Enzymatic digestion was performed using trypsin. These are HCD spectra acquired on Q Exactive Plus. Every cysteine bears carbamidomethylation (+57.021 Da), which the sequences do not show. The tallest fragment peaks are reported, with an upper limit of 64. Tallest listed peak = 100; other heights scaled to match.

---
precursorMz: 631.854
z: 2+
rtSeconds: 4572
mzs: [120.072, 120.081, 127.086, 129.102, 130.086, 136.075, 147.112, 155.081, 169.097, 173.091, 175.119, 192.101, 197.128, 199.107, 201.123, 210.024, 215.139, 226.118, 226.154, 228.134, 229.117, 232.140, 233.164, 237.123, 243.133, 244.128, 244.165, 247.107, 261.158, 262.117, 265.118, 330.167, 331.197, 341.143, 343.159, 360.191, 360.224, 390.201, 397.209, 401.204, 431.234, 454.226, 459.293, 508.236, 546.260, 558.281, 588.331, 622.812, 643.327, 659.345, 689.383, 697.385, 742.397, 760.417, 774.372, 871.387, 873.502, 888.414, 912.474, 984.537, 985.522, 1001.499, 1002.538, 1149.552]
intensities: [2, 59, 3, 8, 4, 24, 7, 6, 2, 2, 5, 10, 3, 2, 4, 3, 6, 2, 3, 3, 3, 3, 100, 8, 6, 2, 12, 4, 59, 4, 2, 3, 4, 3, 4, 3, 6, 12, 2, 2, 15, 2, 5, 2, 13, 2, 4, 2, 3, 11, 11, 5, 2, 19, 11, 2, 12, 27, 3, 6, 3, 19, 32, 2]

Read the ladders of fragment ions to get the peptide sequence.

Given a precursor m/z of 631.854 and a charge of 2+, the neutral mass equals 1261.693 Da.

y series (read from the C-terminus; start 19.018, water plus a proton):
y1 147.112: +128.094 = K
y3 360.224: +213.112 = a gap that fits G + R, or N + V (order open)
y4 459.293: +99.069 = V
y5 588.331: +129.038 = E
y6 689.383: +101.052 = T
y7 760.417: +71.034 = A
y8 873.502: +113.085 = L/I
From the final y ion to the whole peptide (MH+): 389.20 = a gap of unknown composition

b series, read from the N-terminus, beginning at a proton (1.007):
b2 261.158: +260.151 = a gap that fits F + L/I (order open)
b3 390.201: +129.043 = E
b? 1002.538: +612.337 = a gap of unknown composition
Taking water and the last b ion from MH+ leaves 242.15 = a gap that fits K + N (order open)

From b 1002.538, y 360.224 and the neutral mass: 99.05 = V
From b 1002.538, y 147.112 and the neutral mass: 114.06 = N

From these steps alone: <gap 260.151>ELATEVVNK. L is written for L/I.

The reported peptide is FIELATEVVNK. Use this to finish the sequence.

260.151: FI, 260.152 by calculation
Total: 1261.692 Da calculated, 1261.693 Da from the precursor.

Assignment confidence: firm, 99%
Interpreted peaks: y1 147.11, y3 360.22, y4 459.29, y5 588.33, y6 689.38, y7 760.42, y8 873.50, b2 261.16, b3 390.20, b9 1002.54, y1-H2O 129.10, y1-NH3 130.09, y2-NH3 244.13, y7-H2O 742.40, y9-NH3 985.52, b9-H2O 984.54, a2 233.16, internal AT-H2O 155.08, internal AT 173.09, internal EV-CO 201.12, internal IE-CO 215.14, internal EV 229.12, internal IE 243.13, internal TEV 330.17, internal ATEV 401.20, immonium F 120.08